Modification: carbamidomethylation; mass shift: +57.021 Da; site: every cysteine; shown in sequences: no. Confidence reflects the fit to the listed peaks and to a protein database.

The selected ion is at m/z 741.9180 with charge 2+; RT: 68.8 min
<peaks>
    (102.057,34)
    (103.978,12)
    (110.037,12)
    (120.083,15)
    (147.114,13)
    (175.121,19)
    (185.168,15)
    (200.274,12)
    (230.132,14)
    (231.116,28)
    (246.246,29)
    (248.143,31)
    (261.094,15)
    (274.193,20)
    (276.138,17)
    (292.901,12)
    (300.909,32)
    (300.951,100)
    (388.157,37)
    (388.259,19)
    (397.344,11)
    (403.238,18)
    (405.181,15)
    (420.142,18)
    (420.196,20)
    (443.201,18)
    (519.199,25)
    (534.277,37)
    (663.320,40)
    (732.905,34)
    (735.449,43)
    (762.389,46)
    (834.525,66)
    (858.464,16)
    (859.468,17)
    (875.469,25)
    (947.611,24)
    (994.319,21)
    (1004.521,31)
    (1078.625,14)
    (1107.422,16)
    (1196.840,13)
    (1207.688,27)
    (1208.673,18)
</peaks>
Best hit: QFEMIVSFLGAIK
Chance of being right: 0.90
Competing matches: none found
Intensity explained: 28% | Backbone bonds with an ion: 5 of 12 | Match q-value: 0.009 | From protein: D-alanine--D-alanyl carrier protein ligase (dltA, A0A1D2LZF9) | Measured neutral mass: 1481.821 Da
Explained peaks:
  735.449 y7
  388.157 b3-NH3
  732.905 precursor-H2O++
  102.057 E immonium
  248.143 a2
  1207.688 y11
  519.199 b4-NH3
  388.259 y4
  276.138 b2
  405.181 b3
  120.083 F immonium
  147.114 y1

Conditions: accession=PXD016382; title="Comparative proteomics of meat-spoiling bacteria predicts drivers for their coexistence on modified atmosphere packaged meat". The proteins underwent trypsin digestion. Note that the data were acquired on Q Exactive HF-X with HCD fragmentation.